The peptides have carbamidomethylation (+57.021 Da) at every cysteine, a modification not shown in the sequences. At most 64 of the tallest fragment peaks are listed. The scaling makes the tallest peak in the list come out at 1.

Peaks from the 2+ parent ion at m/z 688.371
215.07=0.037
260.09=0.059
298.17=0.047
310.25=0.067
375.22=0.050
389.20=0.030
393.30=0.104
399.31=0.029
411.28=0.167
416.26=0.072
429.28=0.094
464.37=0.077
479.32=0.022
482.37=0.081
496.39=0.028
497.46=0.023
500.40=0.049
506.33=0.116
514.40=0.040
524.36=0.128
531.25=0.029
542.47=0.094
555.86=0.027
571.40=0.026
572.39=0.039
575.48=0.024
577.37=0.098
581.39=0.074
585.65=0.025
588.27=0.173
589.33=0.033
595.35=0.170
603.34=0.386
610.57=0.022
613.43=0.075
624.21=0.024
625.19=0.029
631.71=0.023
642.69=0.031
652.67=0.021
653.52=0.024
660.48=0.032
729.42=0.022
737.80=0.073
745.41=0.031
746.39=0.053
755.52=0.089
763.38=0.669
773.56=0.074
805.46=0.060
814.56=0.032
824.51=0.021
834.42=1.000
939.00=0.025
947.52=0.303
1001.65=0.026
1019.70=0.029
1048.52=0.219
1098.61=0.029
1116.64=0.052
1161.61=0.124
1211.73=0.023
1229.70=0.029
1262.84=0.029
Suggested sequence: ITLTLACPMDLK
Chance of being right: 0.99
Mods: only the fixed ones | Elemental formula: C60H106N14O18S2 | Explained intensity: 73% | Backbone bonds with an ion: 10 of 11 | Precursor neutral mass: 1374.727 Da
Peak identities:
y7	834.42
y6	763.38
y5	603.34
y8	947.52
y9	1048.52
b6-H2O	595.35
b4-H2O	411.28
b5-H2O	524.36
y10	1161.61
y4	506.33
b5	542.47
b4	429.28
b7-H2O	755.52
b6	613.43
y10++	581.39
b7	773.56
b3-H2O	310.25
y2	260.09
y6-NH3	746.39
b10	1116.64
y3	375.22
a5	514.40
b2	215.07
b10-H2O	1098.61
b11	1229.70
b9	1001.65
b11-H2O	1211.73

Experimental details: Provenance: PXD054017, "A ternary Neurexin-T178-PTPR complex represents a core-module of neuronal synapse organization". Organisms in this study: Mus musculus and Rattus norvegicus. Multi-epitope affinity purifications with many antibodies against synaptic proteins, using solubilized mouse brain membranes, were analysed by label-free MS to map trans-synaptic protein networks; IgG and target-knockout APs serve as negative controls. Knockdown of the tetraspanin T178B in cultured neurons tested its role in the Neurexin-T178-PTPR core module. The sample: material: brain membrane fraction; treatment: affinity purification with anti-NRX1-3; method: Orbitrap Elite, CID top10. The sample was digested using trypsin. Low-resolution MS/MS; allow 0.5 m/z on fragment masses.